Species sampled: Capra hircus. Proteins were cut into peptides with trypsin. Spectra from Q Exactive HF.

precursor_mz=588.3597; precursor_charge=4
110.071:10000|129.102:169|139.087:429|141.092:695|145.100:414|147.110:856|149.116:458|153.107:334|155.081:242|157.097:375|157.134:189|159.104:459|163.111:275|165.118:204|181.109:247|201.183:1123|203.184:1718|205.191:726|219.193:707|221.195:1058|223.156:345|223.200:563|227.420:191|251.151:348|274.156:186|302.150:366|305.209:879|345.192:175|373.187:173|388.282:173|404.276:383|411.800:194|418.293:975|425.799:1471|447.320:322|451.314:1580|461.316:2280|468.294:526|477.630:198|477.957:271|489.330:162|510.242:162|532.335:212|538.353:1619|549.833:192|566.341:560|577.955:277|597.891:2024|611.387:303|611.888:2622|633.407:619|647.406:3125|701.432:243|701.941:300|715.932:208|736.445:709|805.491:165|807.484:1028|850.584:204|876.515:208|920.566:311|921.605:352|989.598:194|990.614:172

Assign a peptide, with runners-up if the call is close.
#1 (itraq8)-IK(itraq8)APGFAHLAGLDK(itraq8) (99%)

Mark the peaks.
110.071 is imm(H); 155.081 is PG internal; 223.156 is HL-CO internal; 251.151 is HL internal; 302.150 is PGF internal; 305.209 is tag ion; 373.187 is APGF internal; 418.293 is b1; 425.799 is b2++; 451.314 is y1; 461.316 is b3++; 477.630 is b8+++; 510.242 is PGFAH internal; 538.353 is b5++; 566.341 is y2; 611.888 is b6++; 647.406 is b7++; 715.932 is b8++; 736.445 is y4; 807.484 is y5; 850.584 is b2; 920.566 is y6

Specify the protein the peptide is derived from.
NADH dehydrogenase [ubiquinone] iron-sulfur protein 2, mitochondrial (A0A8C2NBV7), residues 427 to 440 (not unique: other genes encoding it, 5).

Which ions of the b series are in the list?
b1, b2, b3, b5, b6, b7 and b8.